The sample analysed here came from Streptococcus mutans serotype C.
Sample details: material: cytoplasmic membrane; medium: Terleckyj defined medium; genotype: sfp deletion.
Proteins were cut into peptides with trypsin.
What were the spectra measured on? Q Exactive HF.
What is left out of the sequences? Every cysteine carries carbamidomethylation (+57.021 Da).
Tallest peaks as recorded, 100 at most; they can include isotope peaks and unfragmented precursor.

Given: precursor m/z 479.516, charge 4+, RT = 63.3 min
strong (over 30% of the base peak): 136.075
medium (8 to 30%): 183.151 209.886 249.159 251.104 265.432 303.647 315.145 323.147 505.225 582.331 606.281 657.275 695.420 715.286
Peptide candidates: {"FNEKSPIYLQIANHIK": 0.60}
Neutral mass: 1914.035 Da
Ion assignments: 136.08: imm(Y), 303.65: b(5)++, 323.15: internal-ANH, 582.33: y(5), 606.28: b(5), 695.42: y(6)